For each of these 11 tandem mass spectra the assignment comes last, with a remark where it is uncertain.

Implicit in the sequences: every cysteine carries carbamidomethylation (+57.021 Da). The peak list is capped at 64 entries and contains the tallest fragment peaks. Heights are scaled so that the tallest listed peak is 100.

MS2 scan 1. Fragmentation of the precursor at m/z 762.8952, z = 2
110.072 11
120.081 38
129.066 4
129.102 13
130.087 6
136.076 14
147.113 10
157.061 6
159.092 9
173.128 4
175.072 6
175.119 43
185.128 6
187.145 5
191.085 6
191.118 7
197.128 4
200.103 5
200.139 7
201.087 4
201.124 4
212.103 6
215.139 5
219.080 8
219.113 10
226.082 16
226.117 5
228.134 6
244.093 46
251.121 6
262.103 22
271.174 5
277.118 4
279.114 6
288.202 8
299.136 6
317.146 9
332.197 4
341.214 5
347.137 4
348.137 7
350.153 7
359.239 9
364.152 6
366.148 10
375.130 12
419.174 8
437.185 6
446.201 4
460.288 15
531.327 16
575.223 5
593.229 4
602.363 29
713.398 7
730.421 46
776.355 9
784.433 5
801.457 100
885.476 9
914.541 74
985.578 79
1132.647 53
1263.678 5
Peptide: SSSMFALAQAATAIR, probability 99%
Elemental formula: C65H109N19O21S; Share of listed intensity explained: 77%; Cleavages seen: 13 of 14; Specificity: one end was not made by the enzyme; Order taken from the database: none
Labelled peaks:
110.072 11 unknown
120.081 38 F immonium
129.066 4 unknown
129.102 13 unknown
130.087 6 unknown
136.076 14 unknown
147.113 10 unknown
157.061 6 b2-H2O+
159.092 9 unknown
173.128 4 unknown
175.072 6 b2+
175.119 43 y1+
185.128 6 internal-AL
187.145 5 unknown
191.085 6 internal-SM-CO
191.118 7 internal-FA-CO
197.128 4 unknown
200.103 5 internal-AQ
200.139 7 unknown
201.087 4 unknown
201.124 4 unknown
212.103 6 unknown
215.139 5 unknown
219.080 8 internal-SM
219.113 10 internal-FA
226.082 16 unknown
226.117 5 unknown
228.134 6 unknown
244.093 46 b3-H2O+
251.121 6 internal-MF-CO
262.103 22 b3+
271.174 5 y2-NH3+
277.118 4 unknown
279.114 6 internal-MF
288.202 8 y2+
299.136 6 unknown
317.146 9 unknown
332.197 4 internal-FAL
341.214 5 unknown
347.137 4 unknown
348.137 7 internal-SMF-H2O
350.153 7 internal-MFA
359.239 9 y3+
364.152 6 unknown
366.148 10 internal-SMF
375.130 12 b4-H2O+
419.174 8 unknown
437.185 6 internal-SMFA
446.201 4 unknown
460.288 15 y4+
531.327 16 y5+
575.223 5 unknown
593.229 4 unknown
602.363 29 y6+
713.398 7 y7-NH3+
730.421 46 y7+
776.355 9 unknown
784.433 5 y8-NH3+
801.457 100 y8+
885.476 9 unknown
914.541 74 y9+
985.578 79 y10+
1132.647 53 y11+
1263.678 5 y12+

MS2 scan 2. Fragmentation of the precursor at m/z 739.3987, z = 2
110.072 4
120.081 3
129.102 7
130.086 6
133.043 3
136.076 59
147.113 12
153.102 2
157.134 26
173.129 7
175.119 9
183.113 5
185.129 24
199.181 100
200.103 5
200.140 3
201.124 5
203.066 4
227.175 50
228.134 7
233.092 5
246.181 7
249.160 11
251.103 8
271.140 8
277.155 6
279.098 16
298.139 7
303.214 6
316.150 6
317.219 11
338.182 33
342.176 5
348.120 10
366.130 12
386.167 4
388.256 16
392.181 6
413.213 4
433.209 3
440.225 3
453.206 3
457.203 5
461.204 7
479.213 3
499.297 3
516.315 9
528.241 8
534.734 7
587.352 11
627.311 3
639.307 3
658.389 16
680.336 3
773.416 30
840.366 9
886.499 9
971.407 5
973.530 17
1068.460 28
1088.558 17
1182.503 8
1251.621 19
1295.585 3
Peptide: ILYDSIDAAQAAVK, probability 99%
Elemental formula: C66H108N16O22; Share of listed intensity explained: 70%; Cleavages seen: 12 of 13; Specificity: one end was not made by the enzyme; Order taken from the database: none
Labelled peaks:
110.072 4 unknown
120.081 3 unknown
129.102 7 y1-H2O+
130.086 6 y1-NH3+
133.043 3 unknown
136.076 59 Y immonium
147.113 12 y1+
153.102 2 unknown
157.134 26 unknown
173.129 7 internal-SI-CO
175.119 9 unknown
183.113 5 internal-SI-H2O
185.129 24 unknown
199.181 100 a2+
200.103 5 internal-AQ
200.140 3 unknown
201.124 5 internal-SI
203.066 4 internal-DS
227.175 50 b2+
228.134 7 unknown
233.092 5 unknown
246.181 7 y2+
249.160 11 internal-LY-CO
251.103 8 internal-YD-CO
271.140 8 internal-AAQ
277.155 6 internal-LY
279.098 16 internal-YD
298.139 7 internal-DSI-H2O
303.214 6 unknown
316.150 6 internal-DSI
317.219 11 y3+
338.182 33 unknown
342.176 5 internal-AAQA
348.120 10 internal-YDS-H2O
366.130 12 internal-YDS
386.167 4 internal-DAAQ
388.256 16 y4+
392.181 6 internal-LYD
413.213 4 unknown
433.209 3 unknown
440.225 3 unknown
453.206 3 unknown
457.203 5 unknown
461.204 7 unknown
479.213 3 internal-LYDS
499.297 3 unknown
516.315 9 y5+
528.241 8 unknown
534.734 7 unknown
587.352 11 y6+
627.311 3 unknown
639.307 3 unknown
658.389 16 y7+
680.336 3 unknown
773.416 30 y8+
840.366 9 unknown
886.499 9 y9+
971.407 5 unknown
973.530 17 y10+
1068.460 28 unknown
1088.558 17 y11+
1182.503 8 unknown
1251.621 19 y12+
1295.585 3 unknown

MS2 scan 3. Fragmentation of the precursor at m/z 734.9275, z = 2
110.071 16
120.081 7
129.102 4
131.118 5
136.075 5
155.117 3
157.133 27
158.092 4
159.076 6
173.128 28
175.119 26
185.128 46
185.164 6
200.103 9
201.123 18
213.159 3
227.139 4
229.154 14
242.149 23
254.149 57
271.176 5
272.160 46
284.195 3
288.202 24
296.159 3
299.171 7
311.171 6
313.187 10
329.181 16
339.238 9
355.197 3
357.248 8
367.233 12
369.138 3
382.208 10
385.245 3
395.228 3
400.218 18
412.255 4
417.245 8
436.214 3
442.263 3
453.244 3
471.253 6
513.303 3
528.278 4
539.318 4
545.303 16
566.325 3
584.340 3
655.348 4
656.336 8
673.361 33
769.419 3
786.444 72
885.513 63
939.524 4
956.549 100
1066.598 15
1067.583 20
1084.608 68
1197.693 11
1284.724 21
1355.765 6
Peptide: IASLQAVIQQELR, probability 99%
Elemental formula: C64H113N19O20; Share of listed intensity explained: 89%; Cleavages seen: 12 of 12; Specificity: one end was not made by the enzyme; Order taken from the database: none
Labelled peaks:
110.071 16 unknown
120.081 7 unknown
129.102 4 unknown
131.118 5 unknown
136.075 5 unknown
155.117 3 unknown
157.133 27 a2+
158.092 4 y1-NH3+
159.076 6 internal-AS
173.128 28 internal-SL-CO
175.119 26 y1+
185.128 46 b2+
185.164 6 internal-VI-CO
200.103 9 internal-QA
201.123 18 internal-SL
213.159 3 internal-VI
227.139 4 unknown
229.154 14 unknown
242.149 23 internal-LQ
254.149 57 b3-H2O+
271.176 5 y2-NH3+
272.160 46 b3+
284.195 3 internal-AVI
288.202 24 y2+
296.159 3 unknown
299.171 7 internal-QAV
311.171 6 internal-SLQ-H2O
313.187 10 internal-LQA
329.181 16 internal-SLQ
339.238 9 unknown
355.197 3 unknown
357.248 8 a4+
367.233 12 b4-H2O+
369.138 3 unknown
382.208 10 unknown
385.245 3 b4+
395.228 3 unknown
400.218 18 y3-NH3+
412.255 4 internal-LQAV
417.245 8 y3+
436.214 3 unknown
442.263 3 unknown
453.244 3 unknown
471.253 6 unknown
513.303 3 b5+
528.278 4 y4-NH3+
539.318 4 unknown
545.303 16 y4+
566.325 3 b6-H2O+
584.340 3 b6+
655.348 4 y5-H2O+
656.336 8 y5-NH3+
673.361 33 y5+
769.419 3 y6-NH3+
786.444 72 y6+
885.513 63 y7+
939.524 4 y8-NH3+
956.549 100 y8+
1066.598 15 y9-H2O+
1067.583 20 y9-NH3+
1084.608 68 y9+
1197.693 11 y10+
1284.724 21 y11+
1355.765 6 y12+

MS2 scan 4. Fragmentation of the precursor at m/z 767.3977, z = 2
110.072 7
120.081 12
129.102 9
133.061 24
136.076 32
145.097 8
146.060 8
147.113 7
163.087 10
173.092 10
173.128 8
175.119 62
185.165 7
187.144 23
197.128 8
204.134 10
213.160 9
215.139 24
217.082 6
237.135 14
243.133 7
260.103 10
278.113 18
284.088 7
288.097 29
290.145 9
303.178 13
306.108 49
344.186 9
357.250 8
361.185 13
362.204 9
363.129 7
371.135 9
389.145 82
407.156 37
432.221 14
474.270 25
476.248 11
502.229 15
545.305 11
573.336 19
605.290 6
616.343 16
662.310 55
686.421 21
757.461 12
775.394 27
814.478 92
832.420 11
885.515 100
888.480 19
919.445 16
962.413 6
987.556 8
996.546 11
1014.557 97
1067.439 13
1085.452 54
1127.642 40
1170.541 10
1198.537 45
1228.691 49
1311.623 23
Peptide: DW(kyn)TLEAGALVLADR, probability 90%
Elemental formula: C67H108N18O23; Share of listed intensity explained: 60%; Cleavages seen: 12 of 13; Order taken from the database: D1-W2
Labelled peaks:
110.072 7 unknown
120.081 12 unknown
129.102 9 unknown
133.061 24 unknown
136.076 32 unknown
145.097 8 unknown
146.060 8 unknown
147.113 7 unknown
163.087 10 unknown
173.092 10 unknown
173.128 8 unknown
175.119 62 y1+
185.165 7 internal-LV-CO
187.144 23 internal-TL-CO
197.128 8 internal-TL-H2O
204.134 10 unknown
213.160 9 internal-LV
215.139 24 internal-TL
217.082 6 unknown
237.135 14 unknown
243.133 7 internal-LE
260.103 10 unknown
278.113 18 a2+
284.088 7 unknown
288.097 29 b2-H2O+
290.145 9 y2+
303.178 13 unknown
306.108 49 b2+
344.186 9 unknown
357.250 8 unknown
361.185 13 y3+
362.204 9 unknown
363.129 7 unknown
371.135 9 unknown
389.145 82 b3-H2O+
407.156 37 b3+
432.221 14 unknown
474.270 25 y4+
476.248 11 unknown
502.229 15 b4-H2O+
545.305 11 unknown
573.336 19 y5+
605.290 6 unknown
616.343 16 unknown
662.310 55 unknown
686.421 21 y6+
757.461 12 y7+
775.394 27 unknown
814.478 92 y8+
832.420 11 unknown
885.515 100 y9+
888.480 19 unknown
919.445 16 unknown
962.413 6 unknown
987.556 8 unknown
996.546 11 y10-H2O+
1014.557 97 y10+
1067.439 13 unknown
1085.452 54 unknown
1127.642 40 y11+
1170.541 10 unknown
1198.537 45 unknown
1228.691 49 y12+
1311.623 23 unknown

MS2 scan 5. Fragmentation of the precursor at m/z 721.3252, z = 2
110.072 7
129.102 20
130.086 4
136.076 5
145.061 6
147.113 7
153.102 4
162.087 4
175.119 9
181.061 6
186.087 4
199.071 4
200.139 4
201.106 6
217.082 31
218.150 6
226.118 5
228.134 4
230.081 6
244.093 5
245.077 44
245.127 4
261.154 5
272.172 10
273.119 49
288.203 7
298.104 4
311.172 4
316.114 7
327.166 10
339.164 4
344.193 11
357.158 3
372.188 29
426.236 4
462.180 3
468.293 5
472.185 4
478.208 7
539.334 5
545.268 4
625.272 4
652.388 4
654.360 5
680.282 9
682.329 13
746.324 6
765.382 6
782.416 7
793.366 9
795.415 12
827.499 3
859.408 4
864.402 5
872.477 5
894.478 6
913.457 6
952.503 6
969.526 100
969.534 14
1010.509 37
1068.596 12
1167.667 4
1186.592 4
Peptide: DEADPMQDAHLAK picked at isotope +1, probability 99%
Elemental formula: C59H93N17O23S; Share of listed intensity explained: 34%; Cleavages seen: 10 of 12; Order taken from the database: D1-E2, H10-L11
Labelled peaks:
110.072 7 H immonium
129.102 20 y1-H2O+
130.086 4 y1-NH3+
136.076 5 unknown
145.061 6 unknown
147.113 7 y1+
153.102 4 unknown
162.087 4 unknown
175.119 9 unknown
181.061 6 unknown
186.087 4 unknown
199.071 4 unknown
200.139 4 y2-H2O+
201.106 6 unknown
217.082 31 a2+
218.150 6 y2+
226.118 5 unknown
228.134 4 unknown
230.081 6 unknown
244.093 5 unknown
245.077 44 b2+
245.127 4 unknown
261.154 5 unknown
272.172 10 unknown
273.119 49 unknown
288.203 7 unknown
298.104 4 b3-H2O+
311.172 4 unknown
316.114 7 b3+
327.166 10 unknown
339.164 4 unknown
344.193 11 unknown
357.158 3 internal-PMQ
372.188 29 unknown
426.236 4 unknown
462.180 3 unknown
468.293 5 y4+
472.185 4 internal-DPMQ
478.208 7 unknown
539.334 5 y5+
545.268 4 unknown
625.272 4 unknown
652.388 4 unknown
654.360 5 y6+
680.282 9 internal-PMQDAH
682.329 13 unknown
746.324 6 unknown
765.382 6 y7-NH3+
782.416 7 y7+
793.366 9 unknown
795.415 12 unknown
827.499 3 unknown
859.408 4 unknown
864.402 5 unknown
872.477 5 unknown
894.478 6 unknown
913.457 6 y8+
952.503 6 unknown
969.526 100 unknown
969.534 14 unknown
1010.509 37 y9+
1068.596 12 unknown
1167.667 4 unknown
1186.592 4 unknown

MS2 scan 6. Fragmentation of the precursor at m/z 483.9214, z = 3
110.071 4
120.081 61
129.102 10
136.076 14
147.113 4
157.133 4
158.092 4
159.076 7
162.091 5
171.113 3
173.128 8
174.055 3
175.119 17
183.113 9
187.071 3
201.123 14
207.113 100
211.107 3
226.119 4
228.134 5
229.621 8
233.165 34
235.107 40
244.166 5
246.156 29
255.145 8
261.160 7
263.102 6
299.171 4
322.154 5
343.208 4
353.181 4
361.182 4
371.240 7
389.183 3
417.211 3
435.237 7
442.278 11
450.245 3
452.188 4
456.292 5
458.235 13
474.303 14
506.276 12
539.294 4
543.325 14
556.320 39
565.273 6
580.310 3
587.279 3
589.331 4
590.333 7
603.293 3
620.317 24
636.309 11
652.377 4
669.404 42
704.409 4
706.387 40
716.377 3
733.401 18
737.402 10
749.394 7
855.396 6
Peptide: DAAGHLALLEPDAR picked at isotope +1, probability 99%
Elemental formula: C62H101N19O21; Share of listed intensity explained: 15%; Cleavages seen: 10 of 13; Order taken from the database: D1-A2, A3-H5
Labelled peaks:
110.071 4 H immonium
120.081 61 unknown
129.102 10 unknown
136.076 14 unknown
147.113 4 unknown
157.133 4 unknown
158.092 4 y1-NH3+
159.076 7 a2+
162.091 5 unknown
171.113 3 unknown
173.128 8 unknown
174.055 3 unknown
175.119 17 y1+
183.113 9 unknown
187.071 3 b2+
201.123 14 unknown
207.113 100 unknown
211.107 3 unknown
226.119 4 unknown
228.134 5 unknown
229.621 8 y4++
233.165 34 unknown
235.107 40 unknown
244.166 5 unknown
246.156 29 y2+
255.145 8 unknown
261.160 7 unknown
263.102 6 unknown
299.171 4 unknown
322.154 5 unknown
343.208 4 unknown
353.181 4 unknown
361.182 4 y3+
371.240 7 unknown
389.183 3 unknown
417.211 3 unknown
435.237 7 unknown
442.278 11 unknown
450.245 3 unknown
452.188 4 b5+
456.292 5 unknown
458.235 13 y4+
474.303 14 unknown
506.276 12 unknown
539.294 4 unknown
543.325 14 unknown
556.320 39 unknown
565.273 6 b6+
580.310 3 unknown
587.279 3 y5+
589.331 4 unknown
590.333 7 unknown
603.293 3 unknown
620.317 24 unknown
636.309 11 b7+
652.377 4 unknown
669.404 42 unknown
704.409 4 unknown
706.387 40 unknown
716.377 3 unknown
733.401 18 unknown
737.402 10 unknown
749.394 7 b8+
855.396 6 unknown

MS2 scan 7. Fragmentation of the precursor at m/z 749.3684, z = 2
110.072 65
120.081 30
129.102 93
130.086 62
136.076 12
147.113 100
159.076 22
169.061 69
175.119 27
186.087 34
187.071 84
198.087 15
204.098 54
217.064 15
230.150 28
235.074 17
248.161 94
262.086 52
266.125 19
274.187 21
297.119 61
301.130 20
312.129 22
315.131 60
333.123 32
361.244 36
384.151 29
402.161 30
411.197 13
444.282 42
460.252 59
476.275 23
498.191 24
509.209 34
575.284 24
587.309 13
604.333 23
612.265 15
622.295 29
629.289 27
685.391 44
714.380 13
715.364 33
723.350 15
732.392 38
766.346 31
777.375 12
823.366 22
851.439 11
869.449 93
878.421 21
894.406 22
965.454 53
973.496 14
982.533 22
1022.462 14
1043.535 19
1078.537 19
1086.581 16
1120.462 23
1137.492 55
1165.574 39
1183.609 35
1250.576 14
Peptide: (fo)-SAQSNLHQQDLTK, probability 65%; S(fo)AQSNLHQQDLTK, probability 20%
Labelled peaks, taking the likeliest candidate:
110.072 65 H immonium
120.081 30 unknown
129.102 93 y1-H2O+
130.086 62 y1-NH3+
136.076 12 unknown
147.113 100 y1+
159.076 22 a2+
169.061 69 b2-H2O+
175.119 27 unknown
186.087 34 unknown
187.071 84 b2+
198.087 15 unknown
204.098 54 unknown
217.064 15 unknown
230.150 28 y2-H2O+
235.074 17 unknown
248.161 94 y2+
262.086 52 unknown
266.125 19 internal-HQ
274.187 21 unknown
297.119 61 b3-H2O+
301.130 20 unknown
312.129 22 unknown
315.131 60 b3+
333.123 32 unknown
361.244 36 y3+
384.151 29 b4-H2O+
402.161 30 b4+
411.197 13 unknown
444.282 42 unknown
460.252 59 unknown
476.275 23 y4+
498.191 24 b5-H2O+
509.209 34 internal-HQQD
575.284 24 unknown
587.309 13 y5-NH3+
604.333 23 y5+
612.265 15 b6-NH3+
622.295 29 unknown
629.289 27 b6+
685.391 44 unknown
714.380 13 y6-H2O+
715.364 33 y6-NH3+
723.350 15 unknown
732.392 38 y6+
766.346 31 b7+
777.375 12 unknown
823.366 22 unknown
851.439 11 y7-H2O+
869.449 93 y7+
878.421 21 unknown
894.406 22 b8+
965.454 53 unknown
973.496 14 unknown
982.533 22 y8+
1022.462 14 b9+
1043.535 19 unknown
1078.537 19 unknown
1086.581 16 unknown
1120.462 23 b10-NH3+
1137.492 55 b10+
1165.574 39 unknown
1183.609 35 y10+
1250.576 14 b11+

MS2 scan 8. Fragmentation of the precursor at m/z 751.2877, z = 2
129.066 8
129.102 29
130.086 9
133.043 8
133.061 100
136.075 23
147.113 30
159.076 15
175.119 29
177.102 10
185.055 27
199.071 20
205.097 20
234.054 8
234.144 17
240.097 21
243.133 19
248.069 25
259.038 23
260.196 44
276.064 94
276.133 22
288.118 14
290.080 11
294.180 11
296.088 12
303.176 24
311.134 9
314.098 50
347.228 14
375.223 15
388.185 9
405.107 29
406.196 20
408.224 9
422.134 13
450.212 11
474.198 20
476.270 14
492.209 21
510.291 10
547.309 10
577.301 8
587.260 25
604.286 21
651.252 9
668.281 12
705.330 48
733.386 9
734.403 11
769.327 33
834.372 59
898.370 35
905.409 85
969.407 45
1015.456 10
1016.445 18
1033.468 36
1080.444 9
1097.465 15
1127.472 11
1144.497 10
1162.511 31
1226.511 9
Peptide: DCEQAETW(diox)M(ox)GAR, probability 90%
Elemental formula: C58H88N18O25S2; Share of listed intensity explained: 45%; Cleavages seen: 9 of 11; Source protein: Spectrin alpha chain isoform X1 (LOC118262349, A0A9R0DVP7); Species: Spodoptera frugiperda; Order taken from the database: D1-C2, G10-A11
Labelled peaks:
129.066 8 unknown
129.102 29 unknown
130.086 9 unknown
133.043 8 C(cam) immonium
133.061 100 unknown
136.075 23 unknown
147.113 30 unknown
159.076 15 unknown
175.119 29 y1+
177.102 10 unknown
185.055 27 unknown
199.071 20 unknown
205.097 20 unknown
234.054 8 unknown
234.144 17 unknown
240.097 21 unknown
243.133 19 unknown
248.069 25 a2+
259.038 23 unknown
260.196 44 unknown
276.064 94 b2+
276.133 22 unknown
288.118 14 unknown
290.080 11 unknown
294.180 11 unknown
296.088 12 unknown
303.176 24 y3+
311.134 9 unknown
314.098 50 unknown
347.228 14 unknown
375.223 15 unknown
388.185 9 unknown
405.107 29 b3+
406.196 20 unknown
408.224 9 unknown
422.134 13 unknown
450.212 11 y4+
474.198 20 unknown
476.270 14 unknown
492.209 21 unknown
510.291 10 unknown
547.309 10 unknown
577.301 8 unknown
587.260 25 unknown
604.286 21 y5-CH4SO+
651.252 9 y5-NH3+
668.281 12 y5+
705.330 48 y6-CH4SO+
733.386 9 unknown
734.403 11 unknown
769.327 33 y6+
834.372 59 y7-CH4SO+
898.370 35 y7+
905.409 85 y8-CH4SO+
969.407 45 y8+
1015.456 10 unknown
1016.445 18 unknown
1033.468 36 y9-CH4SO+
1080.444 9 y9-NH3+
1097.465 15 y9+
1127.472 11 unknown
1144.497 10 unknown
1162.511 31 y10-CH4SO+
1226.511 9 y10+

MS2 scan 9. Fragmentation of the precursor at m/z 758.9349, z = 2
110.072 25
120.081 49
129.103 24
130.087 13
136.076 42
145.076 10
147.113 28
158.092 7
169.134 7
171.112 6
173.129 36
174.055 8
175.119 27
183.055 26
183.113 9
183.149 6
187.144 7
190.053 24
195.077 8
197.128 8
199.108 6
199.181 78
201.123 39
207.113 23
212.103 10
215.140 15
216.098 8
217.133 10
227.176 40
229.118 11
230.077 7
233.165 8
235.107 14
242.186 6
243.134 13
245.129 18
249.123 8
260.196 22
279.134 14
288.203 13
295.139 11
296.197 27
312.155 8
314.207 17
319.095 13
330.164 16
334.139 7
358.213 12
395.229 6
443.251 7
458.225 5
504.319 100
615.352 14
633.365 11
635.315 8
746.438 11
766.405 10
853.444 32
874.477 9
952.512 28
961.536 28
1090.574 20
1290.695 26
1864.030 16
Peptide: ILSLESQIEPFLK, probability 99%
Elemental formula: C71H117N15O21; Share of listed intensity explained: 61%; Cleavages seen: 9 of 12; Source protein: Ragulator complex protein LAMTOR3 homolog (LOC118271993, A0A2H1WSZ5); Species: Spodoptera frugiperda; Specificity: one end was not made by the enzyme; Order taken from the database: S6-Q7, P10-F11
Labelled peaks:
110.072 25 unknown
120.081 49 F immonium
129.103 24 y1-H2O+
130.087 13 y1-NH3+
136.076 42 unknown
145.076 10 unknown
147.113 28 y1+
158.092 7 unknown
169.134 7 unknown
171.112 6 unknown
173.129 36 internal-LS-CO
174.055 8 unknown
175.119 27 unknown
183.055 26 unknown
183.113 9 internal-LS-H2O
183.149 6 unknown
187.144 7 unknown
190.053 24 unknown
195.077 8 unknown
197.128 8 unknown
199.108 6 unknown
199.181 78 a2+
201.123 39 internal-LS
207.113 23 unknown
212.103 10 unknown
215.140 15 internal-LE-CO
216.098 8 internal-SQ
217.133 10 internal-PF-CO
227.176 40 b2+
229.118 11 unknown
230.077 7 unknown
233.165 8 unknown
235.107 14 unknown
242.186 6 y2-H2O+
243.134 13 internal-LE
245.129 18 internal-PF
249.123 8 unknown
260.196 22 y2+
279.134 14 unknown
288.203 13 unknown
295.139 11 unknown
296.197 27 b3-H2O+
312.155 8 internal-SLE-H2O
314.207 17 b3+
319.095 13 unknown
330.164 16 internal-SLE
334.139 7 unknown
358.213 12 internal-PFL
395.229 6 unknown
443.251 7 internal-LSLE
458.225 5 internal-LESQ
504.319 100 y4+
615.352 14 y5-H2O+
633.365 11 y5+
635.315 8 unknown
746.438 11 y6+
766.405 10 unknown
853.444 32 unknown
874.477 9 unknown
952.512 28 unknown
961.536 28 y8+
1090.574 20 y9+
1290.695 26 y11+
1864.030 16 unknown

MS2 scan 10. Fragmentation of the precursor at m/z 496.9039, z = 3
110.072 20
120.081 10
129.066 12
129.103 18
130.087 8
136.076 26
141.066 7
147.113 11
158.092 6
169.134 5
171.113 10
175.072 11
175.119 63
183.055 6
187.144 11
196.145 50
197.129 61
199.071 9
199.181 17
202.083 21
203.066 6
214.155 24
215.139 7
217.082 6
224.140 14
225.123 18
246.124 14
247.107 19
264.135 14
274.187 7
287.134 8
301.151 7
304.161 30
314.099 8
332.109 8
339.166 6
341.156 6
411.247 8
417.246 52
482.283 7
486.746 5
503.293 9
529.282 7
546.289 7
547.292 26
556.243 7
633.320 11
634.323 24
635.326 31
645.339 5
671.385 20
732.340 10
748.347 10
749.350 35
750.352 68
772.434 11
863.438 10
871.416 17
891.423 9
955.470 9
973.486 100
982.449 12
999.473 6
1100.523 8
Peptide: QYPTQGNW(diox)AHVR, probability 85%
Elemental formula: C65H93N21O20; Share of listed intensity explained: 18%; Cleavages seen: 7 of 11; Order taken from the database: Q1-P3, G6-W8
Labelled peaks:
110.072 20 H immonium
120.081 10 unknown
129.066 12 unknown
129.103 18 unknown
130.087 8 unknown
136.076 26 Y immonium
141.066 7 unknown
147.113 11 unknown
158.092 6 y1-NH3+
169.134 5 unknown
171.113 10 unknown
175.072 11 unknown
175.119 63 y1+
183.055 6 unknown
187.144 11 unknown
196.145 50 unknown
197.129 61 unknown
199.071 9 unknown
199.181 17 unknown
202.083 21 unknown
203.066 6 unknown
214.155 24 unknown
215.139 7 unknown
217.082 6 unknown
224.140 14 unknown
225.123 18 unknown
246.124 14 unknown
247.107 19 unknown
264.135 14 a2+
274.187 7 y2+
287.134 8 unknown
301.151 7 unknown
304.161 30 unknown
314.099 8 unknown
332.109 8 unknown
339.166 6 unknown
341.156 6 unknown
411.247 8 y3+
417.246 52 unknown
482.283 7 y4+
486.746 5 unknown
503.293 9 unknown
529.282 7 unknown
546.289 7 unknown
547.292 26 unknown
556.243 7 unknown
633.320 11 unknown
634.323 24 unknown
635.326 31 unknown
645.339 5 unknown
671.385 20 unknown
732.340 10 unknown
748.347 10 unknown
749.350 35 unknown
750.352 68 unknown
772.434 11 unknown
863.438 10 unknown
871.416 17 y7+
891.423 9 unknown
955.470 9 unknown
973.486 100 unknown
982.449 12 y8-NH3+
999.473 6 y8+
1100.523 8 y9+

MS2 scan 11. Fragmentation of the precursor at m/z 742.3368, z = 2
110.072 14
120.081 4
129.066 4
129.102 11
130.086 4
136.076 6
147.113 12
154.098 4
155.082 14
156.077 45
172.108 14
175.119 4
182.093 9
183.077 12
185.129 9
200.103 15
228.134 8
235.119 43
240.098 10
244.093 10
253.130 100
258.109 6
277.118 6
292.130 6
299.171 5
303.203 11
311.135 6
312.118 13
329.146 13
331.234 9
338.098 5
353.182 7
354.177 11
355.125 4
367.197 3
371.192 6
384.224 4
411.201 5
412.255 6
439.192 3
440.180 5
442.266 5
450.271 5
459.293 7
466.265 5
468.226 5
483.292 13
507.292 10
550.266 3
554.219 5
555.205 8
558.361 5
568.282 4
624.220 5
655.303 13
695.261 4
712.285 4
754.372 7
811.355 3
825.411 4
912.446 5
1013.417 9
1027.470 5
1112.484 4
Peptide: QAEQDSAVSDVTPH, probability 99%
Elemental formula: C60H94N18O26; Share of listed intensity explained: 64%; Cleavages seen: 10 of 13; Specificity: one end was not made by the enzyme; Order taken from the database: Q1-A2, S9-V11
Labelled peaks:
110.072 14 H immonium
120.081 4 unknown
129.066 4 unknown
129.102 11 unknown
130.086 4 unknown
136.076 6 unknown
147.113 12 unknown
154.098 4 unknown
155.082 14 unknown
156.077 45 y1+
172.108 14 a2+
175.119 4 unknown
182.093 9 b2-H2O+
183.077 12 b2-NH3+
185.129 9 unknown
200.103 15 b2+
228.134 8 unknown
235.119 43 y2-H2O+
240.098 10 internal-EQ-H2O
244.093 10 internal-QD
253.130 100 y2+
258.109 6 internal-EQ
277.118 6 unknown
292.130 6 unknown
299.171 5 unknown
303.203 11 unknown
311.135 6 b3-H2O+
312.118 13 b3-NH3+
329.146 13 b3+
331.234 9 unknown
338.098 5 unknown
353.182 7 unknown
354.177 11 y3+
355.125 4 unknown
367.197 3 unknown
371.192 6 unknown
384.224 4 unknown
411.201 5 unknown
412.255 6 unknown
439.192 3 b4-H2O+
440.180 5 b4-NH3+
442.266 5 unknown
450.271 5 unknown
459.293 7 unknown
466.265 5 unknown
468.226 5 unknown
483.292 13 unknown
507.292 10 unknown
550.266 3 y5-H2O+
554.219 5 b5-H2O+
555.205 8 b5-NH3+
558.361 5 unknown
568.282 4 unknown
624.220 5 unknown
655.303 13 y6+
695.261 4 unknown
712.285 4 b7-H2O+
754.372 7 y7+
811.355 3 b8-H2O+
825.411 4 y8+
912.446 5 y9+
1013.417 9 b10-H2O+
1027.470 5 y10+
1112.484 4 b11-H2O+

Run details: Species in the dataset: Spodoptera frugiperda and Trichoplusia ni. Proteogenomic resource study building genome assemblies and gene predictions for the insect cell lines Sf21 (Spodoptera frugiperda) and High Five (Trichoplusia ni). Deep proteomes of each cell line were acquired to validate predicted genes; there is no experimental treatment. Enzyme: trypsin. Charge deconvolution was applied to those fragments whose charge was readable.